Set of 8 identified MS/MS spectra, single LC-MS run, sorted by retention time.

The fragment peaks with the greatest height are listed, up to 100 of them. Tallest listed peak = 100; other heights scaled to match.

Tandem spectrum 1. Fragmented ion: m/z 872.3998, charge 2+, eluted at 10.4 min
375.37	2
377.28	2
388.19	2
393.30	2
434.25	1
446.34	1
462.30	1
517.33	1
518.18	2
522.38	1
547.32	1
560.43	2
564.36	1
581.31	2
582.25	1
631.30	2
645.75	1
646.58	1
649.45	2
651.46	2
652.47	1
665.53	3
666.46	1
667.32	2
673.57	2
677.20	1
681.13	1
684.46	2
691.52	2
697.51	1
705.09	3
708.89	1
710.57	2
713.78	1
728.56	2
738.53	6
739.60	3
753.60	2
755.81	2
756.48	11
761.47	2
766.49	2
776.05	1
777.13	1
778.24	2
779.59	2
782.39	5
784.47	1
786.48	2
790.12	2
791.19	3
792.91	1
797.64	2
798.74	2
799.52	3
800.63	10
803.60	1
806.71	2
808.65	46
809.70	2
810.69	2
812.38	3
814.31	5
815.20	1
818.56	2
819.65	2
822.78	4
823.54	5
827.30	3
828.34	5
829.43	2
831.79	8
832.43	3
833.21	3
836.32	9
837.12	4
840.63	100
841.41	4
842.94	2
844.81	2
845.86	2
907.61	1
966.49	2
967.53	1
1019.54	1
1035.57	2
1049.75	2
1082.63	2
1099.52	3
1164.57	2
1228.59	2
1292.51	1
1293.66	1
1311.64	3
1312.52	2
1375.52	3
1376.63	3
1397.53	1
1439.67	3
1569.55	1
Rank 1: (itraq8)-M(ox)EQQEM(ox)AQQER, probability 90%
Modified residues: an iTRAQ 8-plex tag on the N-terminus, oxidation on M1 and oxidation on M6; Precursor error: -1.1 ppm; Bonds covered: 3 of 10; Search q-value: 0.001; Source protein: rRNA biogenesis protein RRP36 (Rrp36, D3ZDJ5); Precursor neutral mass: 1742.785 Da
Assigned peaks: 560.43 (y4+), 631.30 (y5+ +A), 778.24 (y6+ +M(ox)), 966.49 (b5+), 967.53 (b5+ isotope)

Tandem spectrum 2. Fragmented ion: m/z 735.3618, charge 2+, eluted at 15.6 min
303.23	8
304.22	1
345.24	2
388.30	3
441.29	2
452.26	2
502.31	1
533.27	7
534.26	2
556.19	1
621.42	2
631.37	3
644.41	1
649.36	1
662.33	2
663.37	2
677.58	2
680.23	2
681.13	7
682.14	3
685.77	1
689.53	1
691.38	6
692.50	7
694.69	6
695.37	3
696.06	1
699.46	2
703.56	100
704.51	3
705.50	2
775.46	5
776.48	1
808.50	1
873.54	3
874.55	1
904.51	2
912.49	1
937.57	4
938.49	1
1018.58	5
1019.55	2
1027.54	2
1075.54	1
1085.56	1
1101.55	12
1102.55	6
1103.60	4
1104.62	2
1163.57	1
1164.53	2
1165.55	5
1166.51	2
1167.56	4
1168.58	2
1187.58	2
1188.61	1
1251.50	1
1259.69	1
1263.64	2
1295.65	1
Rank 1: (itraq8)-M(ox)NELETEQR, probability 90%
Modified residues: an iTRAQ 8-plex tag on the N-terminus and oxidation on M1; Precursor error: -3.0 ppm; Bonds covered: 4 of 8; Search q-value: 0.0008; Precursor neutral mass: 1468.709 Da
Assigned peaks: 303.23 (y2+ +QR), 533.27 (y4+ +TE), 775.46 (y6+ +LE), 388.30 (y6++), 1018.58 (y8+ +NE), 695.37 (b3+ +(itraq8)-M(ox)NE), 937.57 (b5+ +LE), 1167.56 (b7+ +TE), 534.26 (y4+ isotope), 776.48 (y6+ isotope), 938.49 (b5+ isotope), 1019.55 (y8+ isotope), 1168.58 (b7+ isotope)

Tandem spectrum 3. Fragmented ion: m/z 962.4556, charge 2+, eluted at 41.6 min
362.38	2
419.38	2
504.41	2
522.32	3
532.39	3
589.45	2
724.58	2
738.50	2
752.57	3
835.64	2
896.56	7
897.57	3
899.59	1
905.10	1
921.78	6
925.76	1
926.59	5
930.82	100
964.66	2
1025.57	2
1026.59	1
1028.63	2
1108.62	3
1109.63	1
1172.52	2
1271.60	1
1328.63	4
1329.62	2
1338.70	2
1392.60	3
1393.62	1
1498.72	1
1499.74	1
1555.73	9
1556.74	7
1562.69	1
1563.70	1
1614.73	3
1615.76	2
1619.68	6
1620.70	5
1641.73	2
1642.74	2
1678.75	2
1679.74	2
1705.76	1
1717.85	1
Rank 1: (itraq8)-GGLGYM(ox)EGTSEFEAR, probability 90%
Modified residues: an iTRAQ 8-plex tag on the N-terminus and oxidation on M6; Precursor error: -1.1 ppm; Bonds covered: 8 of 14; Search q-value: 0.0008; Source protein: Tyrosine-protein kinase BAZ1B (Baz1b, A6J0E2); Precursor neutral mass: 1922.897 Da
Assigned peaks: 522.32 (y4+), 896.56 (y8+), 1025.57 (y9+ +E), 1392.60 (y12+ +GYM(ox)), 362.38 (b1+ +(itraq8)-G), 419.38 (b2+ +G), 532.39 (b3+ +L), 589.45 (b4+ +G), 752.57 (b5+ +Y), 899.59 (b6+ +M(ox)), 1028.63 (b7+ +E), 724.58 (a5+), 897.57 (y8+ isotope), 1026.59 (y9+ isotope), 1393.62 (y12+ isotope)

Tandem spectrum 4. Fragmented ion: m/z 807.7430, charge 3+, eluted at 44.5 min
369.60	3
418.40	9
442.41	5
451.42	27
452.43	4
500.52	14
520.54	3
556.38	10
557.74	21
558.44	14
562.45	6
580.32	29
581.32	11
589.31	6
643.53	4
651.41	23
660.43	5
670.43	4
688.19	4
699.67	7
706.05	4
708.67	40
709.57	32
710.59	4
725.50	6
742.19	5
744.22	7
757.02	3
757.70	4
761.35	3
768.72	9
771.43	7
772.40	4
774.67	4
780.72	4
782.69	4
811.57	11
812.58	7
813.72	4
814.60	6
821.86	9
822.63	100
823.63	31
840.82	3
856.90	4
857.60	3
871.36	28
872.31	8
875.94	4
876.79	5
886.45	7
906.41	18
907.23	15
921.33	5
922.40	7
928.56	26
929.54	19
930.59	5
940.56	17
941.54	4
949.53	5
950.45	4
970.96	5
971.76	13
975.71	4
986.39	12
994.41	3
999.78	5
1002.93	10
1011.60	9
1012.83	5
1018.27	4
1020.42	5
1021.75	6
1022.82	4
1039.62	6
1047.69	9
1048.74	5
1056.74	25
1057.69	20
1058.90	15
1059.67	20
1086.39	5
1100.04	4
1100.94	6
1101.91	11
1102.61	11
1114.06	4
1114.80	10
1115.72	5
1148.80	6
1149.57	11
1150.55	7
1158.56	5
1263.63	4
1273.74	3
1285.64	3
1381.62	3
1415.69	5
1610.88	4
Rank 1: (itraq8)-LYQIPQTDM(ox)AEC(cam)AEK(itraq8), probability 99%
Modified residues: an iTRAQ 8-plex tag on the N-terminus, oxidation on M9, carbamidomethylation on C12 and an iTRAQ 8-plex tag on K15; Precursor error: -4.3 ppm; Bonds covered: 10 of 14; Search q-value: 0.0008; Source protein: Neurofibromin 1 (Nf1, A0A0G2JWL3); Precursor neutral mass: 2420.207 Da
Assigned peaks: 451.42 (y1+ +K(itraq8)), 651.41 (y3+ +AE), 811.57 (y4+ +C(cam)), 940.56 (y5+ +E), 1011.60 (y6+ +A), 1158.56 (y7+ +M(ox)), 1273.74 (y8+ +D), 1002.93 (y14++), 418.40 (b1+ +(itraq8)-L), 822.63 (b4+ +YQI), 1047.69 (b6+ +PQ), 1148.80 (b7+ +T), 1263.63 (b8+ +D), 706.05 (b9++ +M(ox)), 1610.88 (b11+ +AE), 986.39 (b14++ +C(cam)AE), 562.45 (y2-H2O+), 452.43 (y1+ isotope), 812.58 (y4+ isotope), 823.63 (b4+ isotope), 941.54 (y5+ isotope), 1048.74 (b6+ isotope)

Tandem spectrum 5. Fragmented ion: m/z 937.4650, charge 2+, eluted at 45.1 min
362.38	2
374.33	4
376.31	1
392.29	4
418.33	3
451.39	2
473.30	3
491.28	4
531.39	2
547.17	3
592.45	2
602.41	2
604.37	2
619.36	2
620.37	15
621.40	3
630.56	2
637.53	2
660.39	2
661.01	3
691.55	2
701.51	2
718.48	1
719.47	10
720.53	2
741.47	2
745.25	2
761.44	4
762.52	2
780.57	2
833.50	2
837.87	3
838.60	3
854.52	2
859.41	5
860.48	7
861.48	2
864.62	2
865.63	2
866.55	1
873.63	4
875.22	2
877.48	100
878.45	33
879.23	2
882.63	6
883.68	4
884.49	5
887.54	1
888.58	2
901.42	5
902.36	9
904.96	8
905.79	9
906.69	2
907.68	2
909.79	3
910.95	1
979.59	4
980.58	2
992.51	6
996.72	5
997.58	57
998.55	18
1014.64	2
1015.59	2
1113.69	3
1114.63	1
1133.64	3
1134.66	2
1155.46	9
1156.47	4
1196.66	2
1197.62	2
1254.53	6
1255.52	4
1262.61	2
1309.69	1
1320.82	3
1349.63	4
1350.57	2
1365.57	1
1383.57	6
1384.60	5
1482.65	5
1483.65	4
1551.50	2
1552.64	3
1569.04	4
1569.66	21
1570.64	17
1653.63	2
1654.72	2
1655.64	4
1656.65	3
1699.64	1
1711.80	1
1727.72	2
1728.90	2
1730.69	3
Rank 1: (itraq8)-GYSEC(cam)IVTIGGEER, probability 90%
Modified residues: an iTRAQ 8-plex tag on the N-terminus and carbamidomethylation on C5; Precursor error: -2.1 ppm; Bonds covered: 7 of 13; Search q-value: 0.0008; Source protein: Gigaxonin (Gan, A6IZH1); Precursor neutral mass: 1872.915 Da
Assigned peaks: 547.17 (y5+), 761.44 (y7+ +TI), 860.48 (y8+ +V), 1133.64 (y10+ +C(cam)I), 1349.63 (y12+ +SE), 362.38 (b1+ +(itraq8)-G), 741.47 (b4+ +YSE), 901.42 (b5+ +C(cam)), 1014.64 (b6+ +I), 1113.69 (b7+ +V), 473.30 (y4-NH3+), 1196.66 (b8-H2O+), 1552.64 (b12-H2O+), 762.52 (y7+ isotope), 861.48 (y8+ isotope), 1015.59 (b6+ isotope), 1114.63 (b7+ isotope), 1134.66 (y10+ isotope), 1197.62 (b8-H2O+ isotope), 1350.57 (y12+ isotope)

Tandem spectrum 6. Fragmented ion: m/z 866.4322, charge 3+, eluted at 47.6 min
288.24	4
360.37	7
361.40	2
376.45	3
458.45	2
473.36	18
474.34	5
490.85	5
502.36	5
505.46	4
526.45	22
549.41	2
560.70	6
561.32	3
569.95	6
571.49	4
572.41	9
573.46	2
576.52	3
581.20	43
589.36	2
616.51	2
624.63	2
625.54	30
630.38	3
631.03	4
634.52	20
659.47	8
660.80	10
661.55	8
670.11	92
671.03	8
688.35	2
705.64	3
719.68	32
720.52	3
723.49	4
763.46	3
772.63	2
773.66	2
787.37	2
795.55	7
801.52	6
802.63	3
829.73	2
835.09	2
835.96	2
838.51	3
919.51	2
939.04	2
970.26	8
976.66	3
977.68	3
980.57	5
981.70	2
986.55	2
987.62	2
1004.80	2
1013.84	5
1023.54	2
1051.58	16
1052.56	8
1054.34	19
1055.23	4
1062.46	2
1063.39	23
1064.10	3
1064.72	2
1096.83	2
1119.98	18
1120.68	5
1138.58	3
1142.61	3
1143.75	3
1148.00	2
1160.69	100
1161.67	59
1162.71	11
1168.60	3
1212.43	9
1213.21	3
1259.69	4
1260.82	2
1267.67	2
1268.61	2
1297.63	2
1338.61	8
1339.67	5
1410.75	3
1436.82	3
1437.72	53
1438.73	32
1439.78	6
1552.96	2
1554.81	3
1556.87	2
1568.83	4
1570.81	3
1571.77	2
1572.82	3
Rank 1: (itraq8)-AEAM(ox)QEASEAVPSGM(ox)LSVLGQR, probability 99%
Modified residues: an iTRAQ 8-plex tag on the N-terminus, oxidation on M4 and oxidation on M15; Precursor error: -1.2 ppm; Bonds covered: 18 of 21; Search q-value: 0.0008; Source protein: Malonyl-CoA-acyl carrier protein transacylase (Mcat, D3ZPF2); Precursor neutral mass: 2596.275 Da
Assigned peaks: 360.37 (y3+ +GQR), 473.36 (y4+ +L), 572.41 (y5+ +V), 659.47 (y6+ +S), 772.63 (y7+ +L), 919.51 (y8+ +M(ox)), 976.66 (y9+ +G), 1160.69 (y11+ +PS), 581.20 (y11++), 1259.69 (y12+ +V), 630.38 (y12++), 376.45 (b1+ +(itraq8)-A), 505.46 (b2+ +E), 576.52 (b3+ +A), 723.49 (b4+ +M(ox)), 980.57 (b6+ +QE), 1051.58 (b7+ +A), 526.45 (b7++), 1138.58 (b8+ +S), 1267.67 (b9+ +E), 634.52 (b9++), 1338.61 (b10+ +A), 670.11 (b10++), 1437.72 (b11+ +V), 719.68 (b11++), 970.26 (b16++), 1063.39 (b18++ +SV), 1119.98 (b19++ +L), 1212.43 (b21++ +GQ), 1120.68 (b8-H2O+), 1054.34 (b18-H2O++), 361.40 (y3+ isotope), 474.34 (y4+ isotope), 573.46 (y5+ isotope), 981.70 (b6+ isotope), 1052.56 (b7+ isotope), 1161.67 (y11+ isotope), 1260.82 (y12+ isotope), 1268.61 (b9+ isotope), 1339.67 (b10+ isotope), 1438.73 (b11+ isotope)

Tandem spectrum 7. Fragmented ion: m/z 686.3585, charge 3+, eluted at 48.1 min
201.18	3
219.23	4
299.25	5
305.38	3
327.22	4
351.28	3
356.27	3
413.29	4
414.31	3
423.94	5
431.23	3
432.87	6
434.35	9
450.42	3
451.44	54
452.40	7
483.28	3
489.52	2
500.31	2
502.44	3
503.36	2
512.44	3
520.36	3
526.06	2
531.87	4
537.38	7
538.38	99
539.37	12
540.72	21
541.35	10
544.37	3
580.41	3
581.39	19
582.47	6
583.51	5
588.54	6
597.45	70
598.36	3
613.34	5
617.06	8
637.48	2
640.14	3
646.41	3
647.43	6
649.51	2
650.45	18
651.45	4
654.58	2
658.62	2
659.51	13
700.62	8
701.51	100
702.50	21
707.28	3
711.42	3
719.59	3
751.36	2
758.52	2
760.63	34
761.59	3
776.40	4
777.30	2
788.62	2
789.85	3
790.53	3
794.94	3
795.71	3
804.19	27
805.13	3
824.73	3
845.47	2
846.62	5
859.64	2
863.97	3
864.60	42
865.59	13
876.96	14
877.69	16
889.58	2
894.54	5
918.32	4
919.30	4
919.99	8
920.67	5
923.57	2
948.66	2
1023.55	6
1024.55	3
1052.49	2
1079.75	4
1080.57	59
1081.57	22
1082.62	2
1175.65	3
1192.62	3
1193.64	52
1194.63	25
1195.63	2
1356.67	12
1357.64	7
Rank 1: (itraq8)-EFSPEEGLYYSK(itraq8), probability 99%
Modified residues: an iTRAQ 8-plex tag on the N-terminus and an iTRAQ 8-plex tag on K12; Precursor error: -3.8 ppm; Bonds covered: 9 of 11; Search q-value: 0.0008; Source protein: Similar to erythroid differentiation-related factor 1 (Predicted), isoform CRA_a (Edrf1, A6HX20); Precursor neutral mass: 2056.054 Da
Assigned peaks: 451.44 (y1+ +K(itraq8)), 538.38 (y2+ +S), 701.51 (y3+ +Y), 864.60 (y4+ +Y), 434.35 (b1+ +(itraq8)-E), 581.39 (b2+ +F), 894.54 (b5+ +SPE), 1023.55 (b6+ +E), 1080.57 (b7+ +G), 540.72 (b7++), 1193.64 (b8+ +L), 597.45 (b8++), 1356.67 (b9+ +Y), 760.63 (b10++ +Y), 804.19 (b11++ +S), 520.36 (y2-H2O+), 650.45 (b3-H2O+), 1175.65 (b8-H2O+), 452.40 (y1+ isotope), 539.37 (y2+ isotope), 651.45 (b3-H2O+ isotope), 702.50 (y3+ isotope), 865.59 (y4+ isotope), 1024.55 (b6+ isotope), 1081.57 (b7+ isotope), 1194.63 (b8+ isotope), 1357.64 (b9+ isotope)

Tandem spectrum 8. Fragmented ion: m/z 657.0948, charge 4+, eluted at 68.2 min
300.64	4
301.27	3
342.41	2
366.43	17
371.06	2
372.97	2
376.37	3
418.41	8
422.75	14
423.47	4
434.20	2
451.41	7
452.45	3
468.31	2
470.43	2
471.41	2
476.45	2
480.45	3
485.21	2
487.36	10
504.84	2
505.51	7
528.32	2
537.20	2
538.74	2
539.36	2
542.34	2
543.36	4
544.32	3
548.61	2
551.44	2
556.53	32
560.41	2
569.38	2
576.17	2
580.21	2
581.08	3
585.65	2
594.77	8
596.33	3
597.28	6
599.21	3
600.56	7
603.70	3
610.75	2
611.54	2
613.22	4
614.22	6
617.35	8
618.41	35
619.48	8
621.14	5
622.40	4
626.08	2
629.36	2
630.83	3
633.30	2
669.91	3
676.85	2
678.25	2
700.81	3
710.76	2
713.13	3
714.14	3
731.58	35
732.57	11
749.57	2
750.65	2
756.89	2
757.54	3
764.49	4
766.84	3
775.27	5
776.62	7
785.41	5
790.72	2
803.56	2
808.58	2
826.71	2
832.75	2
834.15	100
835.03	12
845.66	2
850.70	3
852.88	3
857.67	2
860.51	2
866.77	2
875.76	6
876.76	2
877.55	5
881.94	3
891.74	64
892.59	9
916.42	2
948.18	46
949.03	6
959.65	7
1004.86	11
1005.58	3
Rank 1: (itraq8)-ISLLLDPGSFLESDM(ox)FVEHR, probability 90%
Modified residues: an iTRAQ 8-plex tag on the N-terminus and oxidation on M15; Precursor error: +1.4 ppm; Bonds covered: 5 of 19; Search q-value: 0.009; Source protein: Propionyl-CoA carboxylase beta chain, mitochondrial (Pccb, P07633); Precursor neutral mass: 2624.350 Da
Assigned peaks: 834.15 (y14++), 556.53 (y14+++), 891.74 (y15++ +D), 594.77 (y15+++), 948.18 (y16++ +L), 1004.86 (y17++ +L), 418.41 (b1+ +(itraq8)-I), 618.41 (b3+ +SL), 731.58 (b4+ +L), 366.43 (b4++), 422.75 (b5++ +L), 959.65 (b6+ +D), 487.36 (b2-H2O+), 619.48 (b3+ isotope), 732.57 (b4+ isotope)

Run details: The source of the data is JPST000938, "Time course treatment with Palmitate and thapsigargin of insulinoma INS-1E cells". The biological material was derived from Rattus rattus. Proteins were cut into peptides with trypsin. Run on LTQ Orbitrap Velos, fragmented with CID. Fragment m/z values are accurate only to about 0.5.